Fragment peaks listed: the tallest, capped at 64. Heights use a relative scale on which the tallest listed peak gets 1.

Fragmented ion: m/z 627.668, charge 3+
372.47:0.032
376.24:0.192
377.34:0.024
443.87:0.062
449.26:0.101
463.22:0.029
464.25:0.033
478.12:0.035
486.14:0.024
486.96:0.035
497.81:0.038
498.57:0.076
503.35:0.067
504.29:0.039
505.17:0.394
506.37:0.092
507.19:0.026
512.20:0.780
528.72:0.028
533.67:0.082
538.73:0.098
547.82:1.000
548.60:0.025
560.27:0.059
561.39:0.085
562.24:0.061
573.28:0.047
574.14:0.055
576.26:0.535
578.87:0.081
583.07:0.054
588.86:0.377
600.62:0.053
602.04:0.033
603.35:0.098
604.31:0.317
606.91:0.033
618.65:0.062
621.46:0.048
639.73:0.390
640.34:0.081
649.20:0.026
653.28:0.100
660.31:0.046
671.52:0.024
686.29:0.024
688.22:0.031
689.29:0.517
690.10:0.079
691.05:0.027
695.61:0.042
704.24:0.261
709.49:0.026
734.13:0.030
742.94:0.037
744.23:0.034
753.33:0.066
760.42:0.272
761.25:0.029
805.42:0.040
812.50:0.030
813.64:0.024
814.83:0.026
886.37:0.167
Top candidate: (+229.16)-FTLPT(+79.97)DHALAEK(+229.16)
Confidence: 85%
Alternative assignments: (+229.16)-FT(+79.97)LPTDHALAEK(+229.16) (confidence 15%)
Mods: a TMT 6/10/11-plex tag on the N-terminus, phosphorylation on T5 and a TMT 6/10/11-plex tag on K12
Chemical formula: C77[13C]8H136N17[15N]2O26P
Monoisotopic mass: 1879.9851 Da
Share of listed intensity explained: 70%
Protein match: Metalloreductase STEAP3 (STEAP3, Q658P3)
Protein positions: 473-484
Organism: Homo sapiens
Precursor neutral mass: 1879.982 Da
Residues whose order the peaks leave open: F1-T2, L3-D6
Identified fragments, taking the likeliest candidate:
372.47:0.032 <?>
376.24:0.192 <y1>
377.34:0.024 <y1 M+1>
443.87:0.062 <?>
449.26:0.101 <y6++>
463.22:0.029 <?>
464.25:0.033 <?>
478.12:0.035 <b2>
486.14:0.024 <?>
486.96:0.035 <?>
497.81:0.038 <?>
498.57:0.076 <?>
503.35:0.067 <?>
504.29:0.039 <?>
505.17:0.394 <y2>
506.37:0.092 <y2 M+1>
507.19:0.026 <?>
512.20:0.780 <b7-H3PO4++>
528.72:0.028 <?>
533.67:0.082 <?>
538.73:0.098 <?>
547.82:1.000 <b8-H3PO4++>
548.60:0.025 <?>
560.27:0.059 <?>
561.39:0.085 <b7++>
562.24:0.061 <?>
573.28:0.047 <b3-H2O>
574.14:0.055 <?>
576.26:0.535 <y3>
578.87:0.081 <?>
583.07:0.054 <?>
588.86:0.377 <?>
600.62:0.053 <?>
602.04:0.033 <?>
603.35:0.098 <?>
604.31:0.317 <b9-H3PO4++>
606.91:0.033 <?>
618.65:0.062 <?>
621.46:0.048 <?>
639.73:0.390 <b10-H3PO4++>
640.34:0.081 <?>
649.20:0.026 <?>
653.28:0.100 <b9++ or y10-H3PO4++>
660.31:0.046 <?>
671.52:0.024 <?>
686.29:0.024 <?>
688.22:0.031 <?>
689.29:0.517 <y4>
690.10:0.079 <y4 M+1>
691.05:0.027 <?>
695.61:0.042 <?>
704.24:0.261 <b11-H3PO4++ or y11-H3PO4++>
709.49:0.026 <?>
734.13:0.030 <?>
742.94:0.037 <?>
744.23:0.034 <?>
753.33:0.066 <?>
760.42:0.272 <y5>
761.25:0.029 <y5 M+1>
805.42:0.040 <?>
812.50:0.030 <?>
813.64:0.024 <?>
814.83:0.026 <?>
886.37:0.167 <b6-H3PO4>

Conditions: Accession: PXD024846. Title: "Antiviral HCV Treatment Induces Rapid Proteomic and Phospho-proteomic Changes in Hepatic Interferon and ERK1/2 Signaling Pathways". Species: Homo sapiens. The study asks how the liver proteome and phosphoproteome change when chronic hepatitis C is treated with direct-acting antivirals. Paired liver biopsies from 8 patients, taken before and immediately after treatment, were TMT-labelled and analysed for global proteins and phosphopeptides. Lysates reduced, alkylated, methanol/chloroform precipitated, LysC/trypsin digested, TMT10plex labelled, pooled; Fe-NTA phosphopeptide enrichment; nanoLC C18 Orbitrap, SPS-MS3 (HCD) and a second HCD-MS2 ion-trap analysis. Conditions of this sample: material: liver biopsy; clinical group: chronic hepatitis C virus infection; treatment: before and after direct-acting antiviral therapy mixed in TMT plex. The spectra were recorded on Orbitrap Fusion. Fragments were measured at unit resolution, so match them within 0.5 m/z.